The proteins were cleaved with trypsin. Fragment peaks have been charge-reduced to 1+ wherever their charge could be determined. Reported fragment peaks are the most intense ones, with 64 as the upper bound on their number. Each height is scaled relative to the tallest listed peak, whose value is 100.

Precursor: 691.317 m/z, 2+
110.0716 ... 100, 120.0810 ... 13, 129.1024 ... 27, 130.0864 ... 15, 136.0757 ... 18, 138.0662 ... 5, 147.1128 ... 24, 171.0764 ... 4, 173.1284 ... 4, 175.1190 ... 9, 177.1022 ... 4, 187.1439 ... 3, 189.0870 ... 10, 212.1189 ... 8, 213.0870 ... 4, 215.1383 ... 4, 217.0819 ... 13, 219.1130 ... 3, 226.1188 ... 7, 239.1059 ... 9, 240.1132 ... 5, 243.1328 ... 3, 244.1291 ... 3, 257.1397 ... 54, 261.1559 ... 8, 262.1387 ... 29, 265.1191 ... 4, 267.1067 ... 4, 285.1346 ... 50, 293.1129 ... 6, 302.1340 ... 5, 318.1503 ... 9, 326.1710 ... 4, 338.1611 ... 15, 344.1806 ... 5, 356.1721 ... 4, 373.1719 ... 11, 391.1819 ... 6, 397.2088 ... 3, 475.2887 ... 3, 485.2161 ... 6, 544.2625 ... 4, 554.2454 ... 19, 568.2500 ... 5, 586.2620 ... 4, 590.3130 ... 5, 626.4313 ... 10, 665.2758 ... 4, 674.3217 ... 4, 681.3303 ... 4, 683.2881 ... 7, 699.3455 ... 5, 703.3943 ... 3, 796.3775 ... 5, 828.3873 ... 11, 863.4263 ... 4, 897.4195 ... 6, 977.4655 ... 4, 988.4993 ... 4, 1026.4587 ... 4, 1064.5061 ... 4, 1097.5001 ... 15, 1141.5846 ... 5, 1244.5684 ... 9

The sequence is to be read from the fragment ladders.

The precursor at m/z 691.317, charge 2+, has a neutral mass of 1380.619 Da.

From the C-terminus, the y series, with water plus one proton (19.018) as its origin:
y1 147.1128: +128.0950 = K
y2 262.1387: +115.0259 = D
y3 391.1819: +129.0432 = E
y4 554.2454: +163.0635 = Y
y5 683.2881: +129.0427 = E
y6 796.3775: +113.0894 = L/I
y7 897.4195: +101.0420 = T
y8 1026.4587: +129.0392 = E
y9 1097.5001: +71.0414 = A
y10 1244.5684: +147.0683 = F
End of the y ladder to MH+: 137.06 = H

b ladder from the N-terminus, baseline proton = 1.007:
b2 285.1346: +284.1273 = a gap consistent with F + H
b3 356.1721: +71.0375 = A
b4 485.2161: +129.0440 = E
b5 586.2620: +101.0459 = T
b6 699.3455: +113.0835 = L/I
b7 828.3873: +129.0418 = E

matched_peptide = HFAETLEYEDK; calculated_mass = 1380.620 Da. Telling L from I takes more than these masses.

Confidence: very strong, 99%
Ion assignments:
- H immonium, 110.0716
- a2, 257.1397
- b2, 285.1346
- y2, 262.1387
- y1-H2O, 129.1024
- y1, 147.1128
- y4, 554.2454
- Y immonium, 136.0757
- b3-H2O, 338.1611
- y1-NH3, 130.0864
- y9, 1097.5001
- F immonium, 120.0810
- y3-H2O, 373.1719
- b7, 828.3873
- y10, 1244.5684
- y5, 683.2881
- y3, 391.1819
- y7, 897.4195
- b4, 485.2161
- int(EY), 293.1129
- int(AET), 302.1340
- b6, 699.3455
- y6, 796.3775
- int(ETL), 344.1806
- b5-H2O, 568.2500
- b3, 356.1721
- b5, 586.2620
- int(EY-CO), 265.1191
- int(TL), 215.1383
- y8, 1026.4587
- y5-H2O, 665.2758
- b6-H2O, 681.3303
- int(ETL-H2O), 326.1710
- y2-H2O, 244.1291
- int(TL-CO), 187.1439
- int(FA), 219.1130
- int(LE), 243.1328